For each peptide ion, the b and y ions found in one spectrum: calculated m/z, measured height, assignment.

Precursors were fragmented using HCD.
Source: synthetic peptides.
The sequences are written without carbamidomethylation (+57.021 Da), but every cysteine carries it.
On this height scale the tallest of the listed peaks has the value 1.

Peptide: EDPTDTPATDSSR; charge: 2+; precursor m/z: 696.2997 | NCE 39
#1 Peak: 175.119, Intensity: 0.13 "y1+"
#2 Peak: 245.077, Intensity: 0.07 "b2+"
#3 Peak: 262.151, Intensity: 0.03 "y2+"
#4 Peak: 349.183, Intensity: 0.61 "y3+"
#5 Peak: 367.177, Intensity: 0.06 "y7++"
#6 Peak: 464.210, Intensity: 0.06 "y4+"
#7 Peak: 565.258, Intensity: 0.13 "y5+"
#8 Peak: 574.265, Intensity: 0.02 "y11++"
#9 Peak: 636.295, Intensity: 0.11 "y6+"
#10 Peak: 733.348, Intensity: 1.00 "y7+"
#11 Peak: 834.395, Intensity: 0.37 "y8+"
#12 Peak: 949.422, Intensity: 0.26 "y9+"
#13 Peak: 1050.470, Intensity: 0.23 "y10+"
#14 Peak: 1147.523, Intensity: 0.07 "y11+"

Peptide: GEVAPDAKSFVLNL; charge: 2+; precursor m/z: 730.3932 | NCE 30
#1 Peak: 132.102, Intensity: 0.07 "y1+"
#2 Peak: 187.071, Intensity: 0.45 "b2+"
#3 Peak: 246.145, Intensity: 0.31 "y2+"
#4 Peak: 286.140, Intensity: 1.00 "b3+"
#5 Peak: 357.177, Intensity: 0.24 "b4+"
#6 Peak: 359.229, Intensity: 0.07 "y3+"
#7 Peak: 454.230, Intensity: 0.06 "b5+"
#8 Peak: 501.748, Intensity: 0.01 "b10++"
#9 Peak: 551.282, Intensity: 0.01 "b11++"
#10 Peak: 552.308, Intensity: 0.11 "y10++"
#11 Peak: 587.827, Intensity: 0.02 "y11++"
#12 Peak: 640.294, Intensity: 0.03 "b7+"
#13 Peak: 664.846, Intensity: 0.02 "b13++"
#14 Peak: 768.389, Intensity: 0.02 "b8+"
#15 Peak: 820.493, Intensity: 0.03 "y7+"
#16 Peak: 855.421, Intensity: 0.02 "b9+"
#17 Peak: 891.530, Intensity: 0.05 "y8+"
#18 Peak: 1002.489, Intensity: 0.05 "b10+"
#19 Peak: 1006.557, Intensity: 0.03 "y9+"
#20 Peak: 1101.557, Intensity: 0.12 "b11+"
#21 Peak: 1103.609, Intensity: 0.41 "y10+"
#22 Peak: 1174.647, Intensity: 0.07 "y11+"
#23 Peak: 1214.642, Intensity: 0.08 "b12+"

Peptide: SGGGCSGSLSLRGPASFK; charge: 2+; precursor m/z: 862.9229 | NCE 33
#1 Peak: 145.061, Intensity: 0.20 "b2+"
#2 Peak: 147.113, Intensity: 0.80 "y1+"
#3 Peak: 202.082, Intensity: 0.20 "b3+"
#4 Peak: 259.104, Intensity: 0.40 "b4+"
#5 Peak: 294.181, Intensity: 0.47 "y2+"
#6 Peak: 381.213, Intensity: 0.47 "y3+"
#7 Peak: 419.134, Intensity: 0.20 "b5+"
#8 Peak: 549.303, Intensity: 0.20 "y5+"
#9 Peak: 606.325, Intensity: 0.33 "y6+"
#10 Peak: 610.343, Intensity: 0.13 "y12++"
#11 Peak: 653.859, Intensity: 0.20 "y13++"
#12 Peak: 716.336, Intensity: 0.07 "b16++"
#13 Peak: 733.875, Intensity: 0.20 "y14++"
#14 Peak: 790.896, Intensity: 0.27 "y16++"
#15 Peak: 819.407, Intensity: 0.27 "y17++"
#16 Peak: 875.510, Intensity: 0.33 "y8+"
#17 Peak: 962.542, Intensity: 0.87 "y9+"
#18 Peak: 1075.626, Intensity: 0.53 "y10+"
#19 Peak: 1119.521, Intensity: 0.20 "b12+"
#20 Peak: 1162.658, Intensity: 0.40 "y11+"
#21 Peak: 1176.543, Intensity: 0.13 "b13+"
#22 Peak: 1219.679, Intensity: 1.00 "y12+"
#23 Peak: 1306.711, Intensity: 0.93 "y13+"
#24 Peak: 1344.632, Intensity: 0.20 "b15+"
#25 Peak: 1431.665, Intensity: 0.20 "b16+"
#26 Peak: 1466.742, Intensity: 0.13 "y14+"

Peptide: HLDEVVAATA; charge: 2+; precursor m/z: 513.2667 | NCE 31
#1 Peak: 191.103, Intensity: 0.78 "y2+"
#2 Peak: 251.150, Intensity: 0.28 "b2+"
#3 Peak: 262.140, Intensity: 0.05 "y3+"
#4 Peak: 347.182, Intensity: 0.35 "b6++"
#5 Peak: 366.177, Intensity: 0.06 "b3+"
#6 Peak: 382.701, Intensity: 0.34 "b7++"
#7 Peak: 468.743, Intensity: 0.10 "b9++"
#8 Peak: 495.220, Intensity: 0.23 "b4+"
#9 Peak: 594.288, Intensity: 0.83 "b5+"
#10 Peak: 693.357, Intensity: 0.99 "b6+"
#11 Peak: 764.394, Intensity: 1.00 "b7+"
#12 Peak: 835.431, Intensity: 0.62 "b8+"
#13 Peak: 888.467, Intensity: 0.04 "y9+"

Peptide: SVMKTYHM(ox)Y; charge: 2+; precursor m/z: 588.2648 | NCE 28
#1 Peak: 182.081, Intensity: 0.06 "y1+"
#2 Peak: 187.108, Intensity: 0.77 "b2+"
#3 Peak: 318.148, Intensity: 0.10 "b3+"
#4 Peak: 329.117, Intensity: 0.61 "y2+"
#5 Peak: 424.210, Intensity: 0.63 "b7++"
#6 Peak: 429.694, Intensity: 0.15 "y6++"
#7 Peak: 446.243, Intensity: 0.06 "b4+"
#8 Peak: 466.175, Intensity: 0.36 "y3+"
#9 Peak: 495.215, Intensity: 0.98 "y7++"
#10 Peak: 497.728, Intensity: 1.00 "b8++"
#11 Peak: 544.749, Intensity: 0.14 "y8++"
#12 Peak: 629.239, Intensity: 0.17 "y4+"
#13 Peak: 710.354, Intensity: 0.10 "b6+"
#14 Peak: 730.286, Intensity: 0.57 "y5+"
#15 Peak: 847.413, Intensity: 0.56 "b7+"
#16 Peak: 858.381, Intensity: 0.52 "y6+"
#17 Peak: 989.422, Intensity: 0.80 "y7+"
#18 Peak: 994.448, Intensity: 0.02 "b8+"

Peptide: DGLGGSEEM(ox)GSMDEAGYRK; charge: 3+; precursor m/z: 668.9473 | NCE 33
#1 Peak: 147.113, Intensity: 0.12 "y1+"
#2 Peak: 173.056, Intensity: 0.17 "b2+"
#3 Peak: 286.140, Intensity: 0.12 "b3+"
#4 Peak: 303.214, Intensity: 0.08 "y2+"
#5 Peak: 343.161, Intensity: 0.06 "b4+"
#6 Peak: 362.193, Intensity: 0.04 "y6++"
#7 Peak: 400.183, Intensity: 0.04 "b5+"
#8 Peak: 466.277, Intensity: 0.05 "y3+"
#9 Peak: 523.299, Intensity: 0.22 "y4+"
#10 Peak: 557.253, Intensity: 0.06 "y10++"
#11 Peak: 594.336, Intensity: 0.24 "y5+"
#12 Peak: 630.771, Intensity: 0.18 "y11++"
#13 Peak: 695.292, Intensity: 0.19 "y12++"
#14 Peak: 723.378, Intensity: 0.35 "y6+"
#15 Peak: 759.814, Intensity: 0.13 "y13++"
#16 Peak: 803.330, Intensity: 0.19 "y14++"
#17 Peak: 831.840, Intensity: 0.24 "y15++"
#18 Peak: 838.405, Intensity: 0.29 "y7+"
#19 Peak: 860.351, Intensity: 1.00 "y16++"
#20 Peak: 916.893, Intensity: 0.05 "y17++"
#21 Peak: 969.446, Intensity: 0.15 "y8+"
#22 Peak: 1056.478, Intensity: 0.13 "y9+"
#23 Peak: 1113.499, Intensity: 0.34 "y10+"
#24 Peak: 1260.535, Intensity: 0.21 "y11+"
#25 Peak: 1389.577, Intensity: 0.06 "y12+"

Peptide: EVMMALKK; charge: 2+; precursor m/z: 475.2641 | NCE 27
#1 Peak: 147.113, Intensity: 0.17 "y1+"
#2 Peak: 229.118, Intensity: 0.31 "b2+"
#3 Peak: 275.208, Intensity: 0.17 "y2+"
#4 Peak: 295.688, Intensity: 0.03 "y5++"
#5 Peak: 360.159, Intensity: 0.06 "b3+"
#6 Peak: 361.209, Intensity: 0.36 "y6++"
#7 Peak: 388.292, Intensity: 0.15 "y3+"
#8 Peak: 410.743, Intensity: 0.11 "y7++"
#9 Peak: 459.329, Intensity: 0.52 "y4+"
#10 Peak: 562.236, Intensity: 0.03 "b5+"
#11 Peak: 590.369, Intensity: 0.56 "y5+"
#12 Peak: 721.410, Intensity: 1.00 "y6+"
#13 Peak: 803.415, Intensity: 0.04 "b7+"
#14 Peak: 820.478, Intensity: 0.04 "y7+"

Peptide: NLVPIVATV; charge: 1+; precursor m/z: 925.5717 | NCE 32
#1 Peak: 219.134, Intensity: 0.17 "y2+"
#2 Peak: 228.134, Intensity: 0.64 "b2+"
#3 Peak: 290.171, Intensity: 0.04 "y3+"
#4 Peak: 327.203, Intensity: 0.90 "b3+"
#5 Peak: 389.239, Intensity: 0.10 "y4+"
#6 Peak: 424.255, Intensity: 0.18 "b4+"
#7 Peak: 537.340, Intensity: 0.17 "b5+"
#8 Peak: 599.376, Intensity: 1.00 "y6+"
#9 Peak: 636.408, Intensity: 0.06 "b6+"
#10 Peak: 698.445, Intensity: 0.04 "y7+"
#11 Peak: 707.445, Intensity: 0.05 "b7+"

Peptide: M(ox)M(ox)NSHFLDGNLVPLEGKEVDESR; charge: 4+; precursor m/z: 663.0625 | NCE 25
#1 Peak: 262.151, Intensity: 0.04 "y2+"
#2 Peak: 317.110, Intensity: 0.04 "b5++"
#3 Peak: 390.644, Intensity: 0.09 "b6++"
#4 Peak: 391.194, Intensity: 0.04 "y3+"
#5 Peak: 420.214, Intensity: 0.12 "y11+++"
#6 Peak: 447.186, Intensity: 0.05 "b7++"
#7 Peak: 453.237, Intensity: 0.04 "y12+++"
#8 Peak: 460.228, Intensity: 0.02 "y8++"
#9 Peak: 504.699, Intensity: 0.05 "b8++"
#10 Peak: 533.210, Intensity: 0.04 "b9++"
#11 Peak: 590.232, Intensity: 0.21 "b10++"
#12 Peak: 605.289, Intensity: 0.02 "y5+"
#13 Peak: 629.817, Intensity: 1.00 "y11++"
#14 Peak: 633.212, Intensity: 0.02 "b5+"
#15 Peak: 646.774, Intensity: 0.27 "b11++"
#16 Peak: 679.352, Intensity: 0.20 "y12++"
#17 Peak: 682.320, Intensity: 0.02 "b18+++"
#18 Peak: 696.308, Intensity: 0.09 "b12++"
#19 Peak: 734.332, Intensity: 0.05 "y6+"
#20 Peak: 735.894, Intensity: 0.07 "y13++"
#21 Peak: 785.724, Intensity: 0.05 "y21+++"
#22 Peak: 792.915, Intensity: 0.04 "y14++"
#23 Peak: 821.426, Intensity: 0.09 "y15++"
#24 Peak: 878.939, Intensity: 0.12 "y16++"
#25 Peak: 919.448, Intensity: 0.04 "y8+"
#26 Peak: 935.481, Intensity: 0.05 "y17++"
#27 Peak: 1179.456, Intensity: 0.04 "b10+"
#28 Peak: 1258.627, Intensity: 0.05 "y11+"
#29 Peak: 1391.608, Intensity: 0.02 "b12+"

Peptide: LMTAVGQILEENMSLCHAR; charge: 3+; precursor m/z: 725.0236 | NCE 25
#1 Peak: 175.119, Intensity: 0.04 "y1+"
#2 Peak: 245.132, Intensity: 0.26 "b2+"
#3 Peak: 246.156, Intensity: 0.04 "y2+"
#4 Peak: 346.180, Intensity: 0.11 "b3+"
#5 Peak: 372.185, Intensity: 0.02 "y6++"
#6 Peak: 383.215, Intensity: 0.05 "y3+"
#7 Peak: 417.217, Intensity: 0.07 "b4+"
#8 Peak: 494.726, Intensity: 0.01 "y8++"
#9 Peak: 516.285, Intensity: 0.05 "b5+"
#10 Peak: 543.246, Intensity: 0.08 "y4+"
#11 Peak: 559.247, Intensity: 0.03 "y9++"
#12 Peak: 623.769, Intensity: 0.05 "y10++"
#13 Peak: 656.330, Intensity: 0.05 "y5+"
#14 Peak: 680.311, Intensity: 0.16 "y11++"
#15 Peak: 701.365, Intensity: 0.01 "b7+"
#16 Peak: 736.853, Intensity: 0.13 "y12++"
#17 Peak: 743.362, Intensity: 0.13 "y6+"
#18 Peak: 800.882, Intensity: 0.08 "y13++"
#19 Peak: 829.393, Intensity: 0.78 "y14++"
#20 Peak: 874.402, Intensity: 0.05 "y7+"
#21 Peak: 878.927, Intensity: 0.43 "y15++"
#22 Peak: 914.446, Intensity: 0.28 "y16++"
#23 Peak: 964.969, Intensity: 1.00 "y17++"
#24 Peak: 988.445, Intensity: 0.08 "y8+"
#25 Peak: 1030.490, Intensity: 0.09 "y18++"
#26 Peak: 1117.488, Intensity: 0.09 "y9+"
#27 Peak: 1246.530, Intensity: 0.11 "y10+"
#28 Peak: 1359.614, Intensity: 0.10 "y11+"
#29 Peak: 1472.698, Intensity: 0.03 "y12+"
#30 Peak: 1657.778, Intensity: 0.01 "y14+"

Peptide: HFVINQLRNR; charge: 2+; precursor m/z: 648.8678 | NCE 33
#1 Peak: 175.119, Intensity: 0.39 "y1+"
#2 Peak: 285.135, Intensity: 1.00 "b2+"
#3 Peak: 289.162, Intensity: 0.10 "y2+"
#4 Peak: 384.203, Intensity: 0.29 "b3+"
#5 Peak: 497.287, Intensity: 0.11 "b4+"
#6 Peak: 506.804, Intensity: 0.15 "y8++"
#7 Peak: 580.338, Intensity: 0.28 "y9++"
#8 Peak: 611.330, Intensity: 0.05 "b5+"
#9 Peak: 686.406, Intensity: 0.05 "y5+"
#10 Peak: 739.389, Intensity: 0.05 "b6+"
#11 Peak: 800.449, Intensity: 0.11 "y6+"
#12 Peak: 852.473, Intensity: 0.03 "b7+"
#13 Peak: 913.533, Intensity: 0.17 "y7+"
#14 Peak: 1012.601, Intensity: 0.24 "y8+"
#15 Peak: 1122.617, Intensity: 0.12 "b9+"
#16 Peak: 1159.669, Intensity: 0.10 "y9+"